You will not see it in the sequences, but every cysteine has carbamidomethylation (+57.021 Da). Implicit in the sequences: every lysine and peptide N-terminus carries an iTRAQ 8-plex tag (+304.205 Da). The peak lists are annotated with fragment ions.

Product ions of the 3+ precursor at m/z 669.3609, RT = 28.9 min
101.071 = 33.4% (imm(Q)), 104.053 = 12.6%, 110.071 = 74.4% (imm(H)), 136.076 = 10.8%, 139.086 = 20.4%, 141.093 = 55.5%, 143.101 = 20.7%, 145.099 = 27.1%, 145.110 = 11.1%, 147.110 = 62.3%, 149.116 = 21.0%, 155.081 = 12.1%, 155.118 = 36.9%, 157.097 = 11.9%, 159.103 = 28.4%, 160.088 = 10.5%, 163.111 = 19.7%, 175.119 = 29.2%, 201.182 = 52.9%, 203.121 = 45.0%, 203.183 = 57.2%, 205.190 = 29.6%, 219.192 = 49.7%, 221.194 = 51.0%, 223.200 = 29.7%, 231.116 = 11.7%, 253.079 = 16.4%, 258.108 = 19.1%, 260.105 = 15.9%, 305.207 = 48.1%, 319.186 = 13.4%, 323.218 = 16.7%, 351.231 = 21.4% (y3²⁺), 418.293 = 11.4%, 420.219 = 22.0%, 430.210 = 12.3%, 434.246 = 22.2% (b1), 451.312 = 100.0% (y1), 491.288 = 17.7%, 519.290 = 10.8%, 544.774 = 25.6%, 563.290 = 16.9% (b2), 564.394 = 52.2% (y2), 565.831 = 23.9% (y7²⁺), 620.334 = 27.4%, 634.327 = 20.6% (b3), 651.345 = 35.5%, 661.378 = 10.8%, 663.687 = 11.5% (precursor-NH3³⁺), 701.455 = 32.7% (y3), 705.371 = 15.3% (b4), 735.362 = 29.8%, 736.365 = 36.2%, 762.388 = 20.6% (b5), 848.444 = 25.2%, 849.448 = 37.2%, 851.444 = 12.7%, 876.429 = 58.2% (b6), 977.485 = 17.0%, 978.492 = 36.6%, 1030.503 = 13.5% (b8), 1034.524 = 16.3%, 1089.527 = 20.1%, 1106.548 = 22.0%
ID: EEAAGNPGFQHLK
Confidence: 90%
Mods: only the fixed ones | Elemental formula: C75[13C]14H140N24[15N]2O26 | Calculated mass: 2005.0842 Da | Share of listed intensity explained: 29% | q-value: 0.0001 | From protein: Xanthine dehydrogenase (C7M84_013571, A0A3R7NW33) | Taxon: Penaeus vannamei | Precursor neutral mass: 2005.061 Da | Residues whose order the peaks leave open: P7-G8, F9-Q10

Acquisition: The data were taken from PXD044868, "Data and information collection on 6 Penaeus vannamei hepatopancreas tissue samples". Organism(s): Penaeus vannamei. Conditions of this sample: material: hepatopancreas; treatment: white spot syndrome virus infection; time: 12 h post infection. Proteins were cut into peptides with trypsin. Acquired on Q Exactive HF.